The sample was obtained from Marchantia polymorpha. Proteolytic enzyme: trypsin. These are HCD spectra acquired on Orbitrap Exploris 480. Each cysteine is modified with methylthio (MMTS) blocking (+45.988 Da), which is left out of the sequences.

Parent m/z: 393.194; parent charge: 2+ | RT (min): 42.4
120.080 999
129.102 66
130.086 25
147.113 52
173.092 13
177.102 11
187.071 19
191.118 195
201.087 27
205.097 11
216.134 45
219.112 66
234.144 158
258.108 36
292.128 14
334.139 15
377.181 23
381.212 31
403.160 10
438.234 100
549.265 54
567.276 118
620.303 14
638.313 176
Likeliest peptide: FAEGFSK
Estimated confidence: high
Elemental formula: C37H52N8O11 | Calculated monoisotopic mass: 784.3756 Da | Matched intensity: 99% | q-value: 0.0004 | Species: Marchantia polymorpha | Residues whose order the peaks leave open: none
Fragment annotation:
m/z 147.113: y1
m/z 234.144: y2
m/z 381.212: y3
m/z 438.234: y4
m/z 567.276: y5
m/z 638.313: y6
m/z 219.112: b2
m/z 129.102: y1-H2O
m/z 130.086: y1-NH3
m/z 216.134: y2-H2O
m/z 549.265: y5-H2O
m/z 620.303: y6-H2O
m/z 191.118: a2
m/z 173.092: AE-CO internal
m/z 177.102: GF-CO internal
m/z 187.071: EG internal
m/z 201.087: AE internal
m/z 205.097: GF internal
m/z 258.108: AEG internal
m/z 292.128: GFS internal
m/z 334.139: EGF internal
m/z 120.080: Imm-F